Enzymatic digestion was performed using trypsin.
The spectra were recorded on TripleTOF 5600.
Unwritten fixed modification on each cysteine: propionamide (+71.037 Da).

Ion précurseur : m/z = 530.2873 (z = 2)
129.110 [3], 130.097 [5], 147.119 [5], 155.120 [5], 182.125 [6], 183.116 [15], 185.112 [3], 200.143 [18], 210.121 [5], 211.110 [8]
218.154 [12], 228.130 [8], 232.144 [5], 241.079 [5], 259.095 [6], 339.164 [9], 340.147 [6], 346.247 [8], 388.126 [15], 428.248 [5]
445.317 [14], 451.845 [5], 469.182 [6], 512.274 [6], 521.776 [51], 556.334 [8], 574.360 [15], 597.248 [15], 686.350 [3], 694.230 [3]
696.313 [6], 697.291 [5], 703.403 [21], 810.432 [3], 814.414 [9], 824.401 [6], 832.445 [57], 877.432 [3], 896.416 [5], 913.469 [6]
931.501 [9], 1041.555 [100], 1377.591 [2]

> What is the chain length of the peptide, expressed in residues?
A total of 9 residues.

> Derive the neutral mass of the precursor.
Evaluating 2 × (m/z − 1.00728) gives 1058.560 Da.

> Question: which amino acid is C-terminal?
K = lysine.

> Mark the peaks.
218.154 (y2), 346.247 (y3), 445.317 (y4), 574.360 (y5), 703.403 (y6), 832.445 (y7), 913.469 (b8), 211.110 (b2-NH3), 200.143 (a2), 521.776 (prec-NH3^2+), 259.095 (internal-EE)

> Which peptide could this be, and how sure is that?
QVEEEVKAK (confident, 99%)

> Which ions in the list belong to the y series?
y2, y3, y4, y5, y6 and y7.